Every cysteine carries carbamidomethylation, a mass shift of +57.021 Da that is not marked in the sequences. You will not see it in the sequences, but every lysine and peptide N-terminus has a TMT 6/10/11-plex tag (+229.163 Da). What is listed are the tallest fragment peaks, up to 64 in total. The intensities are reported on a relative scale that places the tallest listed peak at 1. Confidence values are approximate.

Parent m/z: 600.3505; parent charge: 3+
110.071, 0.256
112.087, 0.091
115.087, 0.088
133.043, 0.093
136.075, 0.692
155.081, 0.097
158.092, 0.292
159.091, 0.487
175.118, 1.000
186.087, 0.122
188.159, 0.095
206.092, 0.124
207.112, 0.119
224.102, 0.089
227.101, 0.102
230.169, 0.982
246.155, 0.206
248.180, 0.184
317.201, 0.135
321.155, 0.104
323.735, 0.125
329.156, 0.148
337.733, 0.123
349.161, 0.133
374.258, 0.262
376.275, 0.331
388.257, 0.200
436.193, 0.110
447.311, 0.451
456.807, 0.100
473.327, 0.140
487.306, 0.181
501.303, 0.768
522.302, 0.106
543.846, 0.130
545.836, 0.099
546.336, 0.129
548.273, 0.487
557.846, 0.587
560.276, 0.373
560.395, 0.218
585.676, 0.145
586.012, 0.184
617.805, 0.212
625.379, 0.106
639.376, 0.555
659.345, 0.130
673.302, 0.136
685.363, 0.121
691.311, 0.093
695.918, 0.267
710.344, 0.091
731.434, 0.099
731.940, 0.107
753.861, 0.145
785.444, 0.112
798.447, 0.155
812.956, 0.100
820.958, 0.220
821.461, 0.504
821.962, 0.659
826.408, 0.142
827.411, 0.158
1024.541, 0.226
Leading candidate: SKTPEIYLAYR
Posterior probability: 99%
Alternatives: none
Mods: only the fixed ones
Elemental formula: C78[13C]8H137N17[15N]2O22
Calculated monoisotopic mass: 1798.0395 Da
Explained intensity: 43%
Bond coverage: 9 of 10
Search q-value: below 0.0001
Measured neutral mass: 1798.030 Da
Order not shown by the fragments: P4-E5
Peak assignments: 175.12 is y1; 522.30 is y4; 685.36 is y5; 798.45 is y6; 1024.54 is y8; 317.20 is b1; 337.73 is b2(2+); 388.26 is b3(2+); 501.30 is b5(2+); 557.85 is b6(2+); 639.38 is b7(2+); 695.92 is b8(2+); 731.43 is b9(2+); 158.09 is y1-17; 321.16 is y2-17; 112.09 is R-17 immonium; 136.08 is Y immonium; 230.17 is tag ion; 731.94 is b9(2+)+i

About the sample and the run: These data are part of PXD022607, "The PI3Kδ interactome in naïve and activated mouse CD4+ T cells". Source species: Mus musculus. Sample conditions: material: CD4+ T cell blasts; extract: streptavidin affinity purification; mixed: p110δ-AviTag vs control pull-down, unstimulated vs TCR-stimulated. Proteolytic enzyme: trypsin. Spectra were recorded on Q Exactive Plus using HCD fragmentation.